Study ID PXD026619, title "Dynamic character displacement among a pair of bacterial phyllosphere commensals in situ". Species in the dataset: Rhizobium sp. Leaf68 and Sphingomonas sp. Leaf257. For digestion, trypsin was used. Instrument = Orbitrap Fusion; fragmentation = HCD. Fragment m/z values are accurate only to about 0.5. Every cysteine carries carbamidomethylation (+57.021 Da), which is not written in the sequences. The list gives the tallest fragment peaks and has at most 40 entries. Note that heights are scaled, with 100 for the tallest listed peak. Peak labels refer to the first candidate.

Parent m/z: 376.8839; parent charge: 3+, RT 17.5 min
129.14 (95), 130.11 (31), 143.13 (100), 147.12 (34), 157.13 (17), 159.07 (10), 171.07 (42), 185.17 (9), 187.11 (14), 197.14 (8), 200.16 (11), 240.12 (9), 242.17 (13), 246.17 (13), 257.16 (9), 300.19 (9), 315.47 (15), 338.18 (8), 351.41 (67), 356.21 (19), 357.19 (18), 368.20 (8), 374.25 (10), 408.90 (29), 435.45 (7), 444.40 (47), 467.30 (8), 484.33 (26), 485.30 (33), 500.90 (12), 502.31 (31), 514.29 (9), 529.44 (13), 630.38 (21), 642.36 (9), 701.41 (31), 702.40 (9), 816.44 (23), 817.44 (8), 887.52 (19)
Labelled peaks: {"y(1)": 147.12, "y(2)": 246.17, "y(3)": 374.25, "y(4)": 502.31, "y(5)": 630.38, "y(6)": 701.41, "y(6)^2": 351.41, "y(7)": 816.44, "y(7)^2": 408.90, "y(8)": 887.52, "y(8)^2": 444.40, "y(9)^2": 500.90, "y(10)^2": 529.44, "b(3)": 242.17, "b(4)^2": 157.13, "y(3)-H2O": 356.21, "y(4)-H2O": 484.33, "y(4)-NH3": 485.30, "y(8)-H2O^2": 435.45, "b(2) or y(1)-H2O": 129.14, "y(6) isotope": 702.40, "y(7) isotope": 817.44}
Interpretation: AGLADAKQQVK
Match confidence: 99%
Competing matches: none found
Calculated monoisotopic mass: 1127.6299 Da
Precursor mass error: -0.0 ppm
Explained intensity: 64%
Bond coverage: 10 of 10
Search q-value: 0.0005
Neutral mass: 1127.630 Da